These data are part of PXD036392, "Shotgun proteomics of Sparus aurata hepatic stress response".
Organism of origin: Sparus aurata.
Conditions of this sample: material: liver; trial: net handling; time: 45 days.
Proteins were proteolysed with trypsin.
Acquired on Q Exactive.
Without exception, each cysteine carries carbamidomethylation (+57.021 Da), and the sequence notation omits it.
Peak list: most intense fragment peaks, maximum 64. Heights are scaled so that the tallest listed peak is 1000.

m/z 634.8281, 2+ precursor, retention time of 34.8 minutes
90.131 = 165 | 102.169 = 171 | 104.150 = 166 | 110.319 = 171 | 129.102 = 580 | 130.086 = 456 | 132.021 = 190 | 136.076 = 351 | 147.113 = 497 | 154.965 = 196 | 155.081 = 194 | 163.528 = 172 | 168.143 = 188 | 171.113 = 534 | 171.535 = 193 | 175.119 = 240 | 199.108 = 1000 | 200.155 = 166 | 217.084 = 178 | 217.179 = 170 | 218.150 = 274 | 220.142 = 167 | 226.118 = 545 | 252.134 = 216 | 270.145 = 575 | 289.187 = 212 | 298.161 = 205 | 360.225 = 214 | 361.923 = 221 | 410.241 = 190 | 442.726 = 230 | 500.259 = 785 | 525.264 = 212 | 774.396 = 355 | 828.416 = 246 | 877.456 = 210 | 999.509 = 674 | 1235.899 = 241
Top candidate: TPAPQALDDAAAK
Posterior probability: 99%
Modifications: none
Formula: C54H89N15O20
Error: +0.6 ppm
Bond coverage: 7 of 12
Protein: Si:ch211-107o10.3 (si:ch211-107o10.3, A0A671WFZ3)
Precursor neutral mass: 1267.642 Da
Order taken from the database: T1-P2, P4-Q5, A6-D9
Peak annotations:
- y1-H2O, 129.102
- y1-NH3, 130.086
- y1, 147.113
- a2, 171.113
- b2, 199.108
- y2, 218.150
- int. PQ, 226.118
- b3-H2O, 252.134
- b3, 270.145
- y3, 289.187
- y4, 360.225
- int. PQAL, 410.241
- y9-H2O²⁺, 442.726
- y10²⁺, 500.259
- int. PQALD, 525.264
- y8, 774.396
- y10, 999.509